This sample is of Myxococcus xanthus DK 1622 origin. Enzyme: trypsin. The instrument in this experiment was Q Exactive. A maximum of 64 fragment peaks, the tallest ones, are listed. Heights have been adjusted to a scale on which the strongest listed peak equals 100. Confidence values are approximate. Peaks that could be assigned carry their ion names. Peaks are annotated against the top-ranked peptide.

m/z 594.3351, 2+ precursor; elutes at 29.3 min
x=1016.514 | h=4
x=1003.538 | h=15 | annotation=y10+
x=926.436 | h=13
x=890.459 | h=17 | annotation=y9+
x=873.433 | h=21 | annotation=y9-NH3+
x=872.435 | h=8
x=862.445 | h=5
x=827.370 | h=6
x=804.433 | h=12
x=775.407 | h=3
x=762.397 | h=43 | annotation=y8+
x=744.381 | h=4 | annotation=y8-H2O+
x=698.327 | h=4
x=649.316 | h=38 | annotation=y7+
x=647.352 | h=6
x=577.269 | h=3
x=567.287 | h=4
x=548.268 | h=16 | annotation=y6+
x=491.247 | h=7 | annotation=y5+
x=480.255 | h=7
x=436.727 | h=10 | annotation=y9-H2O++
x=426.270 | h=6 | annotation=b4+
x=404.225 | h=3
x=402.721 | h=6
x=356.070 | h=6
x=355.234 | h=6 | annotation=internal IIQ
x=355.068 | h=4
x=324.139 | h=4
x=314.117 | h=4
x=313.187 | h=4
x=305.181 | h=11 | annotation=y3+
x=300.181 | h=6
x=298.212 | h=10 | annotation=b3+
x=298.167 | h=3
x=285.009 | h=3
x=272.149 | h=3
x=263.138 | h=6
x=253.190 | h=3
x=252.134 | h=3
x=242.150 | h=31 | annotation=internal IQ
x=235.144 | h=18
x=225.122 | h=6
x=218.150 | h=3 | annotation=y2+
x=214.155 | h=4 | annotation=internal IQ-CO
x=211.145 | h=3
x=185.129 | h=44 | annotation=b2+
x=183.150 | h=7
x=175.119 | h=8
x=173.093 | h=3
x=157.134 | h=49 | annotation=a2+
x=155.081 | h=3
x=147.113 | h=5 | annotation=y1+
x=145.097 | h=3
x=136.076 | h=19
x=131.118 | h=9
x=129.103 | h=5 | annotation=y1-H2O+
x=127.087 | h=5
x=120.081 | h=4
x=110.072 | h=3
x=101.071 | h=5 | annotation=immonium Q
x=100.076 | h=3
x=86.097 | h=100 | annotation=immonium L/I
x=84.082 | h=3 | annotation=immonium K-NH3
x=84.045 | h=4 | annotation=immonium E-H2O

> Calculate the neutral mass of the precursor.
The m/z less the proton mass (1.00728), all multiplied by 2, is 1186.656 Da.

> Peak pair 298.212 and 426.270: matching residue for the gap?
The distance between the peaks is 128.058, which fits the residue mass of glutamine (Q), 128.059.

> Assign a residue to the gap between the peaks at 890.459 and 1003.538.
The gap amounts to 113.079; the matching residue is leucine or isoleucine (L/I) at residue mass 113.084.

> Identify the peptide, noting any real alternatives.
AIIQLTGGESAK
P(correct): 99%